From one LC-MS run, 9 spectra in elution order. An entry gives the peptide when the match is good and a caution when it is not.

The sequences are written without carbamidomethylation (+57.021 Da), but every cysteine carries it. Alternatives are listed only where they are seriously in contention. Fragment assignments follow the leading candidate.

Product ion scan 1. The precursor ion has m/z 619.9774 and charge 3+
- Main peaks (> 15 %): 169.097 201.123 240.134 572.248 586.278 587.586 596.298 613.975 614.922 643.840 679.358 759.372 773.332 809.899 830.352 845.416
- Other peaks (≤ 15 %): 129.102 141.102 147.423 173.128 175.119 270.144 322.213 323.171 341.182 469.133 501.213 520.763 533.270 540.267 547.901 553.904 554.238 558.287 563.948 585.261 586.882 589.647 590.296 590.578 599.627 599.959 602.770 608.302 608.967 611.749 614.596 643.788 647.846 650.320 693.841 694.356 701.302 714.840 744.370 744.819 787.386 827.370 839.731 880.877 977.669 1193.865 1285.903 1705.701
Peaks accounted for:
596.298 → y18+++
643.840 → y13++
845.416 → y17++
809.899 → y16++
613.975 → precursor-H2O+++
679.358 → y14++
759.372 → y15++
169.097 → b2+
572.248 → b6+
240.134 → b3+
554.238 → b6-H2O+
501.213 → b5+
141.102 → a2+
341.182 → b4+
563.948 → y17+++
175.119 → y1+
540.267 → y16+++
270.144 → int. PAT
714.840 → b15++
323.171 → b4-H2O+
Proposed sequence: APATCAPPRPAGSGHSPAR (prob. 0.90)
Formula: C77H124N28O24S; Share of listed intensity explained: 57%; Order taken from the database: P7-H15, S16-A18

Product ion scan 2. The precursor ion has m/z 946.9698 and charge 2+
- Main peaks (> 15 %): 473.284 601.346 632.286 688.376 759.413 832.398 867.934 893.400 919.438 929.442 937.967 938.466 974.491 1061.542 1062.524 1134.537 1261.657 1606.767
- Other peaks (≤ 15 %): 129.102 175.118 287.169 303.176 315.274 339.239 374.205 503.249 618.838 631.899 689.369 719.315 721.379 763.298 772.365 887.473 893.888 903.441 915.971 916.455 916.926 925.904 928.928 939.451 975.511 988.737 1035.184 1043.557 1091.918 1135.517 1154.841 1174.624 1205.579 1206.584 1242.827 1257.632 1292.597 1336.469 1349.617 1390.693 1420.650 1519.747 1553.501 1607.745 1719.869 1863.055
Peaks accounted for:
938.466 → precursor-NH3++
937.967 → precursor-H2O++
1061.542 → y11+
867.934 → y17++
832.398 → b8+
974.491 → y10+
632.286 → b6+
759.413 → y8+
1261.657 → y13+
473.284 → y4+
601.346 → y6+
1606.767 → y16+
919.438 → b9+
688.376 → y7+
1134.537 → b11+
887.473 → y9+
1390.693 → y14+
1292.597 → b13+
903.441 → y18++
1206.584 → b12+ M+1
1205.579 → b12+
303.176 → y2+
175.118 → y1+
719.315 → b7+
287.169 → b3+
1420.650 → b15+
503.249 → b5+
374.205 → b4+
1174.624 → y12+
1349.617 → b14+
1519.747 → y15+
Proposed sequence: SAKSEESLSSQASGAGLQR (prob. 0.99)
Formula: C75H129N25O32; Share of listed intensity explained: 69%; Order taken from the database: G16-L17

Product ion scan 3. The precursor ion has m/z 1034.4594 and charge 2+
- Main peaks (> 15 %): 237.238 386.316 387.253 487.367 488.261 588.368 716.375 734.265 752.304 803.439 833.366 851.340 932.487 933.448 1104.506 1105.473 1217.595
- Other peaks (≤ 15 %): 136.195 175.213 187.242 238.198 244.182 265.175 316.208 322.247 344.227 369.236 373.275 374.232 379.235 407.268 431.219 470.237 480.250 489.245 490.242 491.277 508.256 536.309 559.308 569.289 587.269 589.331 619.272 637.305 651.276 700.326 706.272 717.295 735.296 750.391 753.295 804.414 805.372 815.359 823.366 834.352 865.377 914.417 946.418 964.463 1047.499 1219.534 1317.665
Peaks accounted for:
1104.506 → y10+
1217.595 → y11+
716.375 → y6+
734.265 → b7-H2O+
851.340 → b8+
946.418 → b9-H2O+
470.237 → y4-NH3+
865.377 → y16-NH3++
914.417 → y8-H2O+
Proposed sequence: TYGGEEDVLGDESQTTPNR (prob. 0.60); alternatively something else (prob. 0.40)

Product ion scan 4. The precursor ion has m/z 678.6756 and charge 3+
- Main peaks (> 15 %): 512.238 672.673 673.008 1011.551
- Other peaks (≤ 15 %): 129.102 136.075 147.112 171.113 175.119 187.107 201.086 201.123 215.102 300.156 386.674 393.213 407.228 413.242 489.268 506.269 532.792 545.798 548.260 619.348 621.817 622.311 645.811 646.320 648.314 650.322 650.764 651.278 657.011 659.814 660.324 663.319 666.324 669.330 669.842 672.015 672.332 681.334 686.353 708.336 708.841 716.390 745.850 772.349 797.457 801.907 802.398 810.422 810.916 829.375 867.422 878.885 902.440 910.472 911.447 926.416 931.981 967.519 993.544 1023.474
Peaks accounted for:
512.238 → y10++
673.008 → precursor-NH3+++
672.673 → precursor-H2O+++
1011.551 → b9+
926.416 → y9+
619.348 → b5+
708.841 → y14++ M+1
708.336 → y14++
993.544 → b9-H2O+
1023.474 → y10+
716.390 → b6+
506.269 → b4+
772.349 → y7+
545.798 → b10-H2O++
393.213 → int. PPPT
659.814 → y13++
386.674 → y7++
187.107 → a2+
910.472 → y17++
407.228 → b7++
829.375 → y8+
175.119 → y1+
215.102 → b2+
136.075 → imm(Y)
Proposed sequence: DVYKLPPPTPPGPPGDACR (prob. 0.99)
Formula: C91H140N24O27S; Share of listed intensity explained: 71%; Order taken from the database: D1-V2, Y3-K4, P8-T9, P13-C18

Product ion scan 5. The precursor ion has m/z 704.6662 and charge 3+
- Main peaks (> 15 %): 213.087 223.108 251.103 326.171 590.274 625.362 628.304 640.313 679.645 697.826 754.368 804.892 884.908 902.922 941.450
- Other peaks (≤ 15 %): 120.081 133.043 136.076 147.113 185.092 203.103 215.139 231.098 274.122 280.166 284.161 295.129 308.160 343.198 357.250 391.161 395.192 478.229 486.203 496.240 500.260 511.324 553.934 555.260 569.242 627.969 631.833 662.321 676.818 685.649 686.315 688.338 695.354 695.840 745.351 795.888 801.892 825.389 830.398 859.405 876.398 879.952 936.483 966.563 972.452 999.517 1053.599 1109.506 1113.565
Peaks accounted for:
804.892 → y14++
884.908 → y15++
697.826 → y12++
754.368 → y13++
941.450 → y16++
640.313 → y11++
628.304 → y16+++ M+1
590.274 → y15+++
326.171 → b3-H2O+
213.087 → b2-H2O+
555.260 → y9++
876.398 → y15-NH3++
627.969 → y16+++
231.098 → b2+
133.043 → imm(C(cam))
120.081 → imm(F)
972.452 → y8+
795.888 → y14-H2O++
274.122 → int. LC
486.203 → b4-H2O+
136.076 → imm(Y)
203.103 → a2+
1109.506 → y9+
215.139 → int. TL
825.389 → y7+
Proposed sequence: ETLCTIDGLHFNSTYNAR (prob. 0.99)
Formula: C90H138N26O31S; Share of listed intensity explained: 54%; Order taken from the database: E1-T2, G8-L9, N12-R18

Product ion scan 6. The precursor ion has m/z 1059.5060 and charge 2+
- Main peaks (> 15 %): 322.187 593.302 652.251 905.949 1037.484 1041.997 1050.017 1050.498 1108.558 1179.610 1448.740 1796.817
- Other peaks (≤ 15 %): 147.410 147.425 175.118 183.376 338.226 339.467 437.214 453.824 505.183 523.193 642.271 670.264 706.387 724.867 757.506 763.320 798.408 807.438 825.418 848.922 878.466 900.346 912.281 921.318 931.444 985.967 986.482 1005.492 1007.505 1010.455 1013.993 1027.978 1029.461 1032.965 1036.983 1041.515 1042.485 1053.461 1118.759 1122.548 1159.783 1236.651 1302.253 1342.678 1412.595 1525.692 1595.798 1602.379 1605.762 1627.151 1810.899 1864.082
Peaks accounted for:
322.187 → y2+
1050.498 → precursor-H2O++
1448.740 → y13+
1796.817 → b17+
905.949 → y17++
1108.558 → y10+
652.251 → b6-H2O+
593.302 → y5+
1236.651 → y11+
175.118 → y1+
1525.692 → b14+
724.867 → y13++
848.922 → y15++
670.264 → b6+
798.408 → y14++
505.183 → b5-H2O+
1412.595 → b13+
1595.798 → y14+
878.466 → y8+
1010.455 → b9+
1007.505 → y9+
706.387 → y6+
985.967 → y18++
437.214 → y3+
642.271 → a6+
1810.899 → y17+
807.438 → y7+
523.193 → b5+
Proposed sequence: FCGGTFPDKTEATIGVDFR (prob. 0.99)
Formula: C94H140N24O30S; Share of listed intensity explained: 61%; Order taken from the database: P7-D8, G15-V16

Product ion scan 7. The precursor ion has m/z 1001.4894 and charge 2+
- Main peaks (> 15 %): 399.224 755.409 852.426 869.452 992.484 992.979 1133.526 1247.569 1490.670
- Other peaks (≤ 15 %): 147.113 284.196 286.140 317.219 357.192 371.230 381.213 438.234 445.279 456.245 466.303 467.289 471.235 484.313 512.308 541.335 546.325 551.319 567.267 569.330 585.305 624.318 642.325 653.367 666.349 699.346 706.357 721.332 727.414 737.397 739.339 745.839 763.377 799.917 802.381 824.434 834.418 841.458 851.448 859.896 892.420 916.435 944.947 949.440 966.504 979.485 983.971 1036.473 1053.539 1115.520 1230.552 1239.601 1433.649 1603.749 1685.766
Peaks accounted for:
1133.526 → y11+
1247.569 → y12+
1490.670 → y14+
869.452 → b8+
992.979 → precursor-NH3++
399.224 → b4+
852.426 → b8-NH3+
755.409 → b7+
992.484 → precursor-H2O++
1433.649 → y13+
763.377 → y7+
802.381 → y15++
949.440 → y9+
317.219 → y3+
512.308 → b5+
727.414 → a7+
484.313 → a5+
569.330 → b6+
1036.473 → y10+
546.325 → y5+
851.448 → b8-H2O+
841.458 → a8+
737.397 → b7-H2O+
892.420 → y8+
147.113 → y1+
1239.601 → b12+
859.896 → y16++
1603.749 → y15+
944.947 → y18++
286.140 → int. GLD
1115.520 → y11-H2O+
916.435 → y17++
371.230 → a4+
541.335 → a6+
1053.539 → b10+
445.279 → y4+
551.319 → b6-H2O+
706.357 → y6+
471.235 → int. LGWN
966.504 → b9+
284.196 → b3+
1685.766 → b16+
381.213 → b4-H2O+
357.192 → int. LGW
745.839 → y14++
1230.552 → y12-NH3+
567.267 → y11++
Proposed sequence: LGLDLGWNPSGEGCTQGLK (prob. 0.99)
Formula: C86H136N24O29S; Share of listed intensity explained: 91%; Order taken from the database: G17-L18

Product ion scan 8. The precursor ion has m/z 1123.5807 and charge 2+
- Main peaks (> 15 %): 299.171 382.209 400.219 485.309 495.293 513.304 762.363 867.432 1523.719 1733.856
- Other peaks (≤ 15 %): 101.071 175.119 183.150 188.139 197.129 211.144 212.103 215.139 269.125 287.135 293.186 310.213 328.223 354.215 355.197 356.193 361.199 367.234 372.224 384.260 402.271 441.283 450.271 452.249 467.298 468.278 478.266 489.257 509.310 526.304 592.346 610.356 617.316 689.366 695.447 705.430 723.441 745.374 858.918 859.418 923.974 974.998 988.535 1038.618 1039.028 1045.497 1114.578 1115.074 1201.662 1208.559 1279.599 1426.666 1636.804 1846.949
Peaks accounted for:
1733.856 → y13+
495.293 → b5-H2O+
867.432 → y13++
513.304 → b5+
1523.719 → y11+
382.209 → b4-H2O+
485.309 → a5+
400.219 → b4+
299.171 → b3+
762.363 → y11++
723.441 → b7+
859.418 → y6+
1045.497 → y7+
705.430 → b7-H2O+
1208.559 → y8+
923.974 → y14++
1115.074 → precursor-NH3++
1279.599 → y9+
269.125 → int. GQT-H2O
610.356 → b6+
175.119 → y1+
361.199 → y2+
592.346 → b6-H2O+
489.257 → y3+
617.316 → y4+
1114.578 → precursor-H2O++
745.374 → y5+
215.139 → int. TI
287.135 → int. GQT
1636.804 → y12+
858.918 → y13-NH3++
372.224 → a4+
695.447 → a7+
1846.949 → y14+
526.304 → int. PLPFA
211.144 → int. IP
197.129 → int. TI-H2O
1201.662 → b11+
689.366 → int. PLPFAY
1426.666 → y10+
183.150 → int. IP-CO
101.071 → imm(Q)
Proposed sequence: LGQTIPLPFAYWNQQQWR (prob. 0.99)
Formula: C107H152N28O26; Share of listed intensity explained: 88%; Order taken from the database: L1-Q3

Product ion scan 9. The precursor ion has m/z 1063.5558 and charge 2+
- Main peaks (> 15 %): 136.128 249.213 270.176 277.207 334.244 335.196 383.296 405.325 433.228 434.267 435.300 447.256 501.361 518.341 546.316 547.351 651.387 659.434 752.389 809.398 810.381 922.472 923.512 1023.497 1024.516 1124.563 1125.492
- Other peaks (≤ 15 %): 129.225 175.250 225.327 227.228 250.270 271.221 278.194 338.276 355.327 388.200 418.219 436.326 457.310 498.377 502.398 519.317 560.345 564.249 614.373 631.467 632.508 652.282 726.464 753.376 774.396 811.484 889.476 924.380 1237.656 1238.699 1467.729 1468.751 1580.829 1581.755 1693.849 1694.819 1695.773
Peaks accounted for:
809.398 → y7+
922.472 → y8+
1023.497 → y9+
1124.563 → y10+
1237.656 → y11+
1693.849 → y15+
889.476 → b8+
418.219 → y3-NH3+
1467.729 → y13+
Proposed sequence: YIGVLIDDLTTLGTSEPYR (prob. 0.90)
Formula: C96H152N22O32; Share of listed intensity explained: 18%; Order taken from the database: Y1-V4, G13-R19

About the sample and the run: Experimental condition: run type: standard. Fragmentation type: HCD. These are synthetic peptides, not a digest.